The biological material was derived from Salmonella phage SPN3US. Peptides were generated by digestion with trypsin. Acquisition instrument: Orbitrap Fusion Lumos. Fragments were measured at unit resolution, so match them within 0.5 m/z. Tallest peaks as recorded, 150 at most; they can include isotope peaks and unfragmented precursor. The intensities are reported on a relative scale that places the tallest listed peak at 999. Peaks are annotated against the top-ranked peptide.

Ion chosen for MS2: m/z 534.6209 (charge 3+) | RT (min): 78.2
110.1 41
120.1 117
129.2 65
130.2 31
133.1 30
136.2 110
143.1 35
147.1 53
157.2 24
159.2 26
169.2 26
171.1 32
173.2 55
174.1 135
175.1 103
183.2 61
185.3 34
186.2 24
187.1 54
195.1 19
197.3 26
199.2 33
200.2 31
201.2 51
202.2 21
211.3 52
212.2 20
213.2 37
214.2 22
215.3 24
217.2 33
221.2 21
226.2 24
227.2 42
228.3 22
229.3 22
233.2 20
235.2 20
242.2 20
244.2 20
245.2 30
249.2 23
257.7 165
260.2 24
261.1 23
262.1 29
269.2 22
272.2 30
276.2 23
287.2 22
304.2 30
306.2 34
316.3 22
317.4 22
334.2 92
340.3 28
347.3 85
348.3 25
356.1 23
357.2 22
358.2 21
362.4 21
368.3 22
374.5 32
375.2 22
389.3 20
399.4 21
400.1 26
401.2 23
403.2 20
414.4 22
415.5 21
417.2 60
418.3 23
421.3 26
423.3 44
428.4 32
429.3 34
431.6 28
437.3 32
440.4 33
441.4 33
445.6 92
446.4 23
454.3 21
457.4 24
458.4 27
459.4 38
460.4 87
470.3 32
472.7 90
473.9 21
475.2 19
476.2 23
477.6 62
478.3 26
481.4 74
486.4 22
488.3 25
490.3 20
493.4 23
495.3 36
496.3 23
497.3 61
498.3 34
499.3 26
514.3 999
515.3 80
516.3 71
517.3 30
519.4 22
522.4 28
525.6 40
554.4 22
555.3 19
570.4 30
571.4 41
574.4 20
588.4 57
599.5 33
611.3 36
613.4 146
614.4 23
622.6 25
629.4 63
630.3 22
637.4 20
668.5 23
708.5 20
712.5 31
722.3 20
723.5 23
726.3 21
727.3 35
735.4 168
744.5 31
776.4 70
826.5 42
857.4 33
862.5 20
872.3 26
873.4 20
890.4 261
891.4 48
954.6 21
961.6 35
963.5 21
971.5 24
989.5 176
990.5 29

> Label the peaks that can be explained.
514.3 [y4] | 890.4 [b8] | 989.5 [b9] | 257.7 [y4 2+] | 613.4 [y5] | 120.1 [immonium F] | 136.2 [immonium Y] | 175.1 [y1] | 445.6 [b8 2+] | 515.3 [y4 isotope] | 776.4 [b7] | 629.4 [b6] | 417.2 [y3] | 891.4 [b8 isotope] | 826.5 [y7] | 110.1 [immonium H] | 712.5 [y6] | 304.2 [y2] | 990.5 [b9 isotope] | 614.4 [y5 isotope] | 418.3 [y3 isotope] | 630.3 [b6 isotope]

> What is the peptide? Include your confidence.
{"YGAHSLFNVVPLER": 0.99}

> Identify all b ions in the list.
b6, b7, b8 and b9.